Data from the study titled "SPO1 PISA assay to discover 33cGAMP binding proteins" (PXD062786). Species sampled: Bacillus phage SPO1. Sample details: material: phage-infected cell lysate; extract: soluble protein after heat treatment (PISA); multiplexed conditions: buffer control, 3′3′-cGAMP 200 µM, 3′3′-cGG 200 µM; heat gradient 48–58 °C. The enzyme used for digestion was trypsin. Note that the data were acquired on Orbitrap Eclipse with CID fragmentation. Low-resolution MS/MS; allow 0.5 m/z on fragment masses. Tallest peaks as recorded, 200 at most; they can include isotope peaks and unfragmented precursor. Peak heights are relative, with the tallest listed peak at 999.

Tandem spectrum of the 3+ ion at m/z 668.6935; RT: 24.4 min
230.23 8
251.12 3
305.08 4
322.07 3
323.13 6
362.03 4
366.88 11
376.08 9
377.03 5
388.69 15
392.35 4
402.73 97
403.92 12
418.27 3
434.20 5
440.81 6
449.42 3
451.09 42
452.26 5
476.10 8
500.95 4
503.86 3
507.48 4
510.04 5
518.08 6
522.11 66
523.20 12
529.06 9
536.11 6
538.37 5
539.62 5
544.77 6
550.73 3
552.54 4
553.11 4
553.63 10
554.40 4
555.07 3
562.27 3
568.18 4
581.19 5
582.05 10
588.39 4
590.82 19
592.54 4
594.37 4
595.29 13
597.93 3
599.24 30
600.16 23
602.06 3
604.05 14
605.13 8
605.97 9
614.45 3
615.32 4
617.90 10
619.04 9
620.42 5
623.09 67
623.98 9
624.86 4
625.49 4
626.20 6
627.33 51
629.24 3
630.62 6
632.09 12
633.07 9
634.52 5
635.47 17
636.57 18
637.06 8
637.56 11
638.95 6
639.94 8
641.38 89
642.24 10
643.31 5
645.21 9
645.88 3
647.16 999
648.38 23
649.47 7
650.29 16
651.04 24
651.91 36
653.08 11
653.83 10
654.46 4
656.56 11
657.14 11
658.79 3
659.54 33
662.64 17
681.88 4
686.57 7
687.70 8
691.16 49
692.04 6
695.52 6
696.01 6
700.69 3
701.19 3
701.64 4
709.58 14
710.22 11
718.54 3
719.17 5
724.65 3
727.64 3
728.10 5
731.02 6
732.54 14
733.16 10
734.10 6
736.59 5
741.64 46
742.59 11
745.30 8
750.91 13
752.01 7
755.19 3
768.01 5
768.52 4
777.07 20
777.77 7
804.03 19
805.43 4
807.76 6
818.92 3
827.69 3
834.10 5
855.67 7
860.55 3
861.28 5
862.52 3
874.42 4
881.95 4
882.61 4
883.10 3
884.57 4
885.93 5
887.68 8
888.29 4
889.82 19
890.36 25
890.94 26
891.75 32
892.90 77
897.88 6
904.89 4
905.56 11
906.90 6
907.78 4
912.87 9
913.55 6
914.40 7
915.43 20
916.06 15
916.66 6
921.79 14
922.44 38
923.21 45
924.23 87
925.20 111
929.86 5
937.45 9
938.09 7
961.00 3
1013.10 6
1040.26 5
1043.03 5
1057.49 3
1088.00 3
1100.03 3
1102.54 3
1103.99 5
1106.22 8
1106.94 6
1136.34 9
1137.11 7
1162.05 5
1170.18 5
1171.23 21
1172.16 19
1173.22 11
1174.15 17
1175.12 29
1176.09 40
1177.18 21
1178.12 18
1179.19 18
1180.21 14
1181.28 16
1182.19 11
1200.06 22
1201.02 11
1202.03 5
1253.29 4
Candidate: [TMTpro]-VREDGSSAM[Oxidation]QTAK[TMTpro] (90%)
PTMs: a TMTpro tag on the N-terminus, oxidation on M9 and a TMTpro tag on K13
Elemental formula: C70[13C]14H144N20[15N]4O29S
Theoretical neutral mass: 2003.0603 Da
Precursor mass error: -0.8 ppm
Explained intensity: 13%
Bond coverage: 5 of 12
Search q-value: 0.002
Measured neutral mass: 2003.059 Da
Fragment ions: 402.73: b4^2; 451.09: y1; 452.26: y1 isotope; 522.11: y2; 523.20: y2 isotope; 623.09: y3; 623.98: y3 isotope; 627.33: b9^2; 691.16: b10^2; 741.64: b11^2; 777.07: b12^2